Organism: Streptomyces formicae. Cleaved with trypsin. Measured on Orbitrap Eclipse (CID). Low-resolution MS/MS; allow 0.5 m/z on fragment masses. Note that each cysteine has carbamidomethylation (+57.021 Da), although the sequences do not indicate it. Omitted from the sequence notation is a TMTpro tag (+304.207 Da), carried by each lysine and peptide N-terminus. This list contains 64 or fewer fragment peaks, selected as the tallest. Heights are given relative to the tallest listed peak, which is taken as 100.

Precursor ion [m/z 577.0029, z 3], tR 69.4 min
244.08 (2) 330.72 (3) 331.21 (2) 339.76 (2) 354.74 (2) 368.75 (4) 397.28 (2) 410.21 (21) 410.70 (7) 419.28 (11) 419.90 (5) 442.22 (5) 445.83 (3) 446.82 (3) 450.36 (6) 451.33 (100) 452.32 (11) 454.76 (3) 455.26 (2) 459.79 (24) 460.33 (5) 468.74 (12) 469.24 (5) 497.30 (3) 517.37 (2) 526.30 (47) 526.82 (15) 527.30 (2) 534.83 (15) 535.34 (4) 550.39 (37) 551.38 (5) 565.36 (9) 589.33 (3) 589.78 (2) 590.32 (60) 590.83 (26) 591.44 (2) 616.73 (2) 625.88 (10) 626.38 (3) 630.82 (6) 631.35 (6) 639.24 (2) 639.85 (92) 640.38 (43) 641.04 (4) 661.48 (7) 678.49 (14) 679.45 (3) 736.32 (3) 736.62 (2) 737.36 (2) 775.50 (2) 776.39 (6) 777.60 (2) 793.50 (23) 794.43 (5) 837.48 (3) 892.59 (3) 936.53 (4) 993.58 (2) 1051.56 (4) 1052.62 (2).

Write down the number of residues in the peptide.
The peptide is 9 residues long.

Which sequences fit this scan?
HFFTVDQVK - 0.99

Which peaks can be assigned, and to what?
y3^2 339.76 | b3^2 368.75 | b4-H2O^2 410.21 | b4^2 419.28 | b1 442.22 | y1 451.33 | y1 isotope 452.32 | b5-H2O^2 459.79 | b5^2 468.74 | y6^2 497.30 | b6^2 526.30 | y2 550.39 | y2 isotope 551.38 | b2 589.33 | b7^2 590.32 | b8^2 639.85 | y3-NH3 661.48 | y3 678.49 | y3 isotope 679.45 | b3 736.32 | y4 793.50 | y4 isotope 794.43 | b4 837.48 | y5 892.59 | b5 936.53 | y6 993.58 | b6 1051.56 | b6 isotope 1052.62

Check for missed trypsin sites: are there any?
None.

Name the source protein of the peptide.
beta-N-acetylhexosaminidase (J4032_30925, A0ABY3WVG5), residues 214 to 222 (not unique: other genes encoding it, 1).